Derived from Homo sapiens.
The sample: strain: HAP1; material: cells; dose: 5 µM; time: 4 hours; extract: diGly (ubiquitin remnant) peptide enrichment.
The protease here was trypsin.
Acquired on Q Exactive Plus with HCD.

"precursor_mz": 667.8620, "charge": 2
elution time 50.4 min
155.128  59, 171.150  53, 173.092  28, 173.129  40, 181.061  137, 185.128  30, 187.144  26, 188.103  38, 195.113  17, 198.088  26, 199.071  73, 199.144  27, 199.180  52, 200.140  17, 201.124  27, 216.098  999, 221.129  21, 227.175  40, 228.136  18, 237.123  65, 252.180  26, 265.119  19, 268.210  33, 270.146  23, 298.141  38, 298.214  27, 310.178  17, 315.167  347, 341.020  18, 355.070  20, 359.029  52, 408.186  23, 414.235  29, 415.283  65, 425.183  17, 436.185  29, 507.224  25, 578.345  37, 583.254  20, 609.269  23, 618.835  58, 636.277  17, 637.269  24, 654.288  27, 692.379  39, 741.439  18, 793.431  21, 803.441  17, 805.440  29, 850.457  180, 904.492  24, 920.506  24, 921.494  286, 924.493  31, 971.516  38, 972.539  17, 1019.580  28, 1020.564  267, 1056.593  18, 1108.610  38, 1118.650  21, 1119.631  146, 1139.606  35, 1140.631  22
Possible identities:
#1 SQVVAGTNYFIK(+8.01) 99%
Formula: C55[13C]6H95N13[15N]2O18; Precursor error: -2.0 ppm; Intensity explained: 68%; Backbone bonds with an ion: 9 of 11; Protein match: Cystatin-B (CSTB, P04080); Protein positions: 45-56; Organism: Homo sapiens; Precursor neutral mass: 1333.709 Da; Residues whose order the peaks leave open: S1-Q2, T7-N8
Peaks accounted for: b2 216.098 | b3 315.167 | y8 921.494 | y9 1020.564 | y7 850.457 | y10 1119.631 | b2-17 199.071 | y3 415.283 | y1 155.128 | int. VV-28 171.150 | b3-17 298.141 | a2 188.103 | y4 578.345 | y2 268.210 | int. GTNY 436.185 | b4 414.235 | int. VV 199.144 | b2-18 198.088 | y6 793.431 | int. QV 228.136 | int. QV-28 200.140 | int. NYF 425.183